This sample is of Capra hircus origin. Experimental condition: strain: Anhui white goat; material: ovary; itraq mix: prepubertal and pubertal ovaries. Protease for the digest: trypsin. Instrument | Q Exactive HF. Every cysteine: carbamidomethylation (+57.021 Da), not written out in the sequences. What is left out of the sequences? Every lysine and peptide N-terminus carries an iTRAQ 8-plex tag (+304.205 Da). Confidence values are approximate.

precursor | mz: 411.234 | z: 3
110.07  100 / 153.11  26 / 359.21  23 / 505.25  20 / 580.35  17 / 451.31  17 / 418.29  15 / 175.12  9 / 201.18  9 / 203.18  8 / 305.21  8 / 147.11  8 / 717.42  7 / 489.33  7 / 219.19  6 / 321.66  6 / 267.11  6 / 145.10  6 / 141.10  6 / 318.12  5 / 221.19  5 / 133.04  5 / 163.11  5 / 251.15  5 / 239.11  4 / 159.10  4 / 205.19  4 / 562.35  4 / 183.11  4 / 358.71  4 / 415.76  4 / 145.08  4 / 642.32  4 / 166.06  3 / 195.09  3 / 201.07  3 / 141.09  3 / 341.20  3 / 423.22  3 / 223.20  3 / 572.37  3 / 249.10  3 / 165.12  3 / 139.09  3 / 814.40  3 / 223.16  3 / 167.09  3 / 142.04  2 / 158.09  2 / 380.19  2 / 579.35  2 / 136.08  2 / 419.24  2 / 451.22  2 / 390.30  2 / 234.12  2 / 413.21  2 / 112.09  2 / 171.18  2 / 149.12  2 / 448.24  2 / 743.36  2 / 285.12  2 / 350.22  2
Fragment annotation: 110.07 [imm(H)], 112.09 [imm(R-NH3)], 133.04 [imm(C(cam))], 158.09 [y1-NH3], 167.09 [HG-CO internal], 175.12 [y1], 195.09 [HG internal], 239.11 [TH internal], 318.12 [y2-NH3], 321.66 [y5^2+], 390.30 [a1], 418.29 [b1], 448.24 [y3], 489.33 [b2], 505.25 [y4], 572.37 [b3-H2O], 642.32 [y5], 743.36 [y6], 814.40 [y7]
Proposed peptide: IATHGLCR - confident
PTMs: only the fixed ones; Chemical formula: C45[13C]7H90N17[15N]O14S; Theoretical neutral mass: 1230.6810 Da; Explained intensity: 45%; Precursor neutral mass: 1230.680 Da; Residues the ladder does not order: L6-C7